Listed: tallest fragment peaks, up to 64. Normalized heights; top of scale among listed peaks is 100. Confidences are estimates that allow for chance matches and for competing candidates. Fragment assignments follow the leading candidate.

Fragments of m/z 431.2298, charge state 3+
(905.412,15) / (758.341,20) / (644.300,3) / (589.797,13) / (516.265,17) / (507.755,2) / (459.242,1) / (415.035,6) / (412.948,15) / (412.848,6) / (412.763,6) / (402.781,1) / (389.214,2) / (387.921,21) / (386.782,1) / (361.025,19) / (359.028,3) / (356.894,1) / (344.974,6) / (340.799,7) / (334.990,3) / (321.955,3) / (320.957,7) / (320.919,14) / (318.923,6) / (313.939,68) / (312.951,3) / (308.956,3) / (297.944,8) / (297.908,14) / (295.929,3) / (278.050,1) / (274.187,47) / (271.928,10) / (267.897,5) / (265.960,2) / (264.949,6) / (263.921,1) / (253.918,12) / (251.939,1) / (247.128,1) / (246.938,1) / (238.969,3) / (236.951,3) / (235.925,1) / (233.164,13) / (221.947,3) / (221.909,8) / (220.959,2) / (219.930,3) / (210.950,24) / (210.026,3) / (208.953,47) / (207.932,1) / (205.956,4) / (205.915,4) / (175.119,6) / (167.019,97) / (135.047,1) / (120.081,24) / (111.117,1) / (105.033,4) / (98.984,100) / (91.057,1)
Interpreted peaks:
175.119  y1 +R
274.187  y2 +V
389.214  y3 +D
459.242  y8^2
516.265  y9^2 +N
589.797  y10^2 +F
507.755  y9-17^2
233.164  a2
120.081  imm(F)
Candidate: LFNLSRGDDVR
Confidence in the match: secure
Formula: C55H90N18O18
Share of listed intensity explained: 17%
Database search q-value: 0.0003

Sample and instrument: Species in the dataset: Leishmania tarentolae and Trypanosoma cruzi strain CL Brener. The study determines the cryo-EM structure of the 43S pre-initiation complex from Trypanosoma cruzi and compares features with mammals. Mass spectrometry identified the protein composition of purified initiation complexes, including a kinetoplastid-specific DDX60-like helicase. The enzyme used for digestion was trypsin. Spectra were acquired on Q Exactive.